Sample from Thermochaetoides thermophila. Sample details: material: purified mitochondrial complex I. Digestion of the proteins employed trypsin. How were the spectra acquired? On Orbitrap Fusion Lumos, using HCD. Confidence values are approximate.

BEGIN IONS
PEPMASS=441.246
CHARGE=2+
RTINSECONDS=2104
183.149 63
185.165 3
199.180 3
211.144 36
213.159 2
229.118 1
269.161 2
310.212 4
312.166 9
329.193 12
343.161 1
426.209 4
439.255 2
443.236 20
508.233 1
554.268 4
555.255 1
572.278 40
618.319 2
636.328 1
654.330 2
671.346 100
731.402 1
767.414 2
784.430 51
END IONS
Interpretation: PLVENPGR
Chance of being right: 99%
Modifications: none; Molecular formula: C38H64N12O12; Backbone bonds with an ion: 5 of 7; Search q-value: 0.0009; Source protein: Exocyst complex component SEC15 (CTHT_0022530, G0S4E5); Taxon: Chaetomium thermophilum; Peptide ends: one end was not made by the enzyme
Fragment assignments: y6 at 671.346; a2 at 183.149; y7 at 784.430; y5 at 572.278; b2 at 211.144; y4 at 443.236; y3 at 329.193; y3-17 at 312.166; b3 at 310.212; y4-17 at 426.209; y5-18 at 554.268; int LV-28 at 185.165; b4 at 439.255; int LV at 213.159; int VE at 229.118; int VEN at 343.161; y5-17 at 555.255